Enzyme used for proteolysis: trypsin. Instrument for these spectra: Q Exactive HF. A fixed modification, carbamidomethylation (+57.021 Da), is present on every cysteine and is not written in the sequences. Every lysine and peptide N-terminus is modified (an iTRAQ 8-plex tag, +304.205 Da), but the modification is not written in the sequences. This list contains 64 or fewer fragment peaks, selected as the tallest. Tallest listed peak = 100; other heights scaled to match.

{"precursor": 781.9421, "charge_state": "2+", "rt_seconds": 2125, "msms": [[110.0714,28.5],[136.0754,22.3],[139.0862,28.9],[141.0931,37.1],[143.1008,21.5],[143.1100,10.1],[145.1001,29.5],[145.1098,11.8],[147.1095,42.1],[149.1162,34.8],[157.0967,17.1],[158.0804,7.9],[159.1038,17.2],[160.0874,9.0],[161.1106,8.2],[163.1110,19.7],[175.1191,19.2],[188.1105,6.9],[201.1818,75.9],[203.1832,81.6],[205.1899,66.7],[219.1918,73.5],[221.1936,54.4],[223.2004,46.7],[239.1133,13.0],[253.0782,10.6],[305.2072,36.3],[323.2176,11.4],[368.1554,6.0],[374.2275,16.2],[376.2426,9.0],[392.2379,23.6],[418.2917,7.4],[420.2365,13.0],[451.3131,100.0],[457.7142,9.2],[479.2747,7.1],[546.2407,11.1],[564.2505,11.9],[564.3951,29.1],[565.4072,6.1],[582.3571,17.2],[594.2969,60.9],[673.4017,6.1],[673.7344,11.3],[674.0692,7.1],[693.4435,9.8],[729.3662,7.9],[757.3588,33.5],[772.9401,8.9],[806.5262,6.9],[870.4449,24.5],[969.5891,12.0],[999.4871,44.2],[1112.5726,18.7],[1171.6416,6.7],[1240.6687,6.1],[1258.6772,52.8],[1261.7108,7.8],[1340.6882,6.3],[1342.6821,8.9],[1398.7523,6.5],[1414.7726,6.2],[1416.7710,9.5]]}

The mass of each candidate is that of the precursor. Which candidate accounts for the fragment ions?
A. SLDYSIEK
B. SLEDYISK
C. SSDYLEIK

C
The matched b and y ions number 6 for A, 4 for B and 13 for C.

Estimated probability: 99%
What each peak is: y1 at 451.3131 | y2 at 564.3951 | y3 at 693.4435 | y4 at 806.5262 | y5 at 969.5891 | y7 at 1171.6416 | b1 at 392.2379 | b2 at 479.2747 | b3 at 594.2969 | b4 at 757.3588 | b5 at 870.4449 | b6 at 999.4871 | b7 at 1112.5726 | a4 at 729.3662 | precursor-H2O 2+ at 772.9401 | imm(Y) at 136.0754